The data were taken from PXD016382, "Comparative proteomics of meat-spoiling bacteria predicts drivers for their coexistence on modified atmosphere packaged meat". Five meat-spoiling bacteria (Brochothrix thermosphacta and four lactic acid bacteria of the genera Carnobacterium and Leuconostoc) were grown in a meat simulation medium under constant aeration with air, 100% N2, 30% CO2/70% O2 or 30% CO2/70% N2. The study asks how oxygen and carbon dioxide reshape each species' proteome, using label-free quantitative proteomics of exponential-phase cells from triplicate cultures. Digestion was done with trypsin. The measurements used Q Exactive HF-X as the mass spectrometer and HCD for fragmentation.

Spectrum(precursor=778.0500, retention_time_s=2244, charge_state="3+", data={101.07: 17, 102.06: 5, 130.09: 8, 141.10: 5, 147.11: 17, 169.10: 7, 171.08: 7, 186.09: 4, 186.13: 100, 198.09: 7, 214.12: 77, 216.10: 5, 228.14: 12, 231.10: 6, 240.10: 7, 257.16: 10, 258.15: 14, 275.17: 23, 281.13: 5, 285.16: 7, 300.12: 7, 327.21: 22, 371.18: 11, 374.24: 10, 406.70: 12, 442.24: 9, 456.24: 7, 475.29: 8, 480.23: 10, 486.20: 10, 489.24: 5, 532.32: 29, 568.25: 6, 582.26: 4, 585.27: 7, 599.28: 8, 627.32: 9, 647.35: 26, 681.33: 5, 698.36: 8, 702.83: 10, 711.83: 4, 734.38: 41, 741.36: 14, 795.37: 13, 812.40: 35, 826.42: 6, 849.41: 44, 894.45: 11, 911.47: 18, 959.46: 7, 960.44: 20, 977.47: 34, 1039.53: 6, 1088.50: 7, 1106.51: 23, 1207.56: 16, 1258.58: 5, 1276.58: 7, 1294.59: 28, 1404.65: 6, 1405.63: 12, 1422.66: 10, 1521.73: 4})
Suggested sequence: NVLDGQNAVQSTEQDSNGTVQK
Confidence: 0.75
Other candidates: NVLDGQNAVQSTQEDSNGTVQK [0.20]
The order of two neighbouring residues is in doubt.
Precursor neutral mass: 2331.128 Da
Peak labels under the best match: 147.11 [y(1)+], 275.17 [y(2)+], 374.24 [y(3)+], 475.29 [y(4)+], 532.32 [y(5)+], 214.12 [b(2)+], 327.21 [b(3)+], 442.24 [b(4)+], 627.32 [b(6)+], 741.36 [b(7)+], 812.40 [b(8)+], 911.47 [b(9)+], 1039.53 [b(10)+], 130.09 [y(1)-NH3+], 257.16 [y(2)-H2O+], 258.15 [y(2)-NH3+], 959.46 [y(9)-NH3+], 480.23 [y(9)-NH3++], 1088.50 [y(10)-NH3+], 1276.58 [y(12)-NH3+], 1404.65 [y(13)-NH3+], 702.83 [y(13)-NH3++], 795.37 [b(8)-NH3+], 894.45 [b(9)-NH3+], 186.13 [a(2)+], 186.09 [GQ internal], 198.09 [QS-H2O internal], 216.10 [QS internal], 228.14 [VQ internal], 231.10 [TE internal], 285.16 [NAV internal], 101.07 [imm Q], 102.06 [imm E]